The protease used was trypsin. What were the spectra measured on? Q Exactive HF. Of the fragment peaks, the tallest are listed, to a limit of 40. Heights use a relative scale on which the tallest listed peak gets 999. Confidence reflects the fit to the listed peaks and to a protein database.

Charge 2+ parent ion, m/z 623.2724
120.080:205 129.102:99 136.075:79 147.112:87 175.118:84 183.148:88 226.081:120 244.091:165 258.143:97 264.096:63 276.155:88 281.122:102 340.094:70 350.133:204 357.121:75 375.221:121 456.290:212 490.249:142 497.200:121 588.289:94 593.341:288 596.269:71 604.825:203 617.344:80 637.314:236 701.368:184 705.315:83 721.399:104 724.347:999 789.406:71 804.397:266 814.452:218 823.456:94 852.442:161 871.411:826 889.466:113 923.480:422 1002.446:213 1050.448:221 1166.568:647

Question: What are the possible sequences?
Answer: {"ENMFSFDVEK": "99%"}

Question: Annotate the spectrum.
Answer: 147.112 -> y1, 276.155 -> y2, 375.221 -> y3, 490.249 -> y4, 637.314 -> y5, 724.347 -> y6, 871.411 -> y7, 1002.446 -> y8, 244.091 -> b2, 129.102 -> y1-H2O, 258.143 -> y2-H2O, 226.081 -> b2-H2O, 357.121 -> b3-H2O, 350.133 -> internal SFD, 497.200 -> internal FSFD, 120.080 -> imm(F)

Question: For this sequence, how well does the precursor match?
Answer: A theoretical m/z of 623.2764 puts the error at -6.5 ppm.

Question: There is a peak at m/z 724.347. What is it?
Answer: Identity of m/z 724.347: y6 - the last 6 residues (SFDVEK), charge 1+.